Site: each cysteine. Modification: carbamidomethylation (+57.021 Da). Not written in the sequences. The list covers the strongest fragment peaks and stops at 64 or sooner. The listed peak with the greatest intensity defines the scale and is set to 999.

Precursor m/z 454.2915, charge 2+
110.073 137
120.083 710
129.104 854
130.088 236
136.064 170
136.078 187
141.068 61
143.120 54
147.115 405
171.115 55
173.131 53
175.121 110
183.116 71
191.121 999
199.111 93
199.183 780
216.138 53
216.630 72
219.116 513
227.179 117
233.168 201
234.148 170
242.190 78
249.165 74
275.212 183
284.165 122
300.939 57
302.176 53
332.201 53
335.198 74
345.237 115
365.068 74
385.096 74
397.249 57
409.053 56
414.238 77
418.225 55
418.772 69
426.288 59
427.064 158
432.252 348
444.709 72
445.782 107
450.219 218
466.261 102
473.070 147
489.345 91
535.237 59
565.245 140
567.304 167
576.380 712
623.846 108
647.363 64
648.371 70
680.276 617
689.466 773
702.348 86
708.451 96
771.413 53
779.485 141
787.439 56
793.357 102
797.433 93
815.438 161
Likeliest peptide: AFISTIKK
Chance of being right: 99%
Other contenders: none
PTMs: none
Formula: C43H74N10O11
Explained intensity: 49%
Bonds covered: 6 of 7
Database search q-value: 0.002
Protein: Dihydrofolate reductase family protein (RAK27_06735, A0AAW9JXI2)
Location: 96-103
Neutral mass: 906.568 Da
Stretches of unproven order: T5-I6
Annotation:
m/z 147.115: y1+
m/z 275.212: y2+
m/z 489.345: y4+
m/z 576.380: y5+
m/z 689.466: y6+
m/z 345.237: y6++
m/z 418.772: y7++
m/z 219.116: b2+
m/z 332.201: b3+
m/z 129.104: y1-H2O+
m/z 130.088: y1-NH3+
m/z 191.121: a2+
m/z 445.782: p-NH3++
m/z 284.165: internal-IST-H2O
m/z 302.176: internal-IST
m/z 120.083: imm F

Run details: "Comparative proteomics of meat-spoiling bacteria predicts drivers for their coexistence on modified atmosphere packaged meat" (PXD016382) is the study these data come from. The sample: material: bacterial cells; medium: meat simulation medium; time: exponential growth phase. enzyme=trypsin. MS2 spectra: HCD, acquired on Q Exactive HF-X.